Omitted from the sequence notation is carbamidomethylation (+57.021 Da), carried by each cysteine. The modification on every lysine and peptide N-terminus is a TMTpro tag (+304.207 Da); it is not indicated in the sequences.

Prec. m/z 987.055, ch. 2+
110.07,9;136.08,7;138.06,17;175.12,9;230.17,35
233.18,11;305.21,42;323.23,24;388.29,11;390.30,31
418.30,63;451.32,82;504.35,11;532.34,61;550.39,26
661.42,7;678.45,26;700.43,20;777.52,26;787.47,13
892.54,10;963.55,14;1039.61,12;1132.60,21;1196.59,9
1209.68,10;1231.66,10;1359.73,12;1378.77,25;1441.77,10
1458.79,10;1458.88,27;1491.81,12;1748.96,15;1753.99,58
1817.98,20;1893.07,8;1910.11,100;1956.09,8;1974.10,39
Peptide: INPASM(ox)FDVQVK (near certain)
PTMs: oxidation on M6; Intensity explained: 55%; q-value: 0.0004; From protein: Alpha-1,4 glucan phosphorylase (PYGL, A0A9F2R5Y2); Organism: Python bivittatus
Peak labels:
cleaved tag 305.21
a1 390.30
b1 418.30
y1 451.32
a2 504.35
b2 532.34
y2 550.39
y3-NH3 661.42
y3 678.45
b4 700.43
y4 777.52
b5 787.47
y5 892.54
y6 1039.61
b8-CH4SO 1132.60
b8 1196.59
y8-CH4SO 1209.68
b9-CH4SO 1231.66
b10-CH4SO 1359.73
y10 1441.77
b11-CH4SO 1458.79
y11-CH4SO 1491.81

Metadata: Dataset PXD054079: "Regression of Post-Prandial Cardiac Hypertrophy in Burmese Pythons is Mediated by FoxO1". Origin (species): Python bivittatus. Sample conditions: material: heart ventricle tissue; mixed: pooled feeding timepoints (TMT multiplex). Proteolytic enzyme: trypsin. Instrument of acquisition: Q Exactive HF-X. Fragment peaks have been charge-reduced to 1+ wherever their charge could be determined.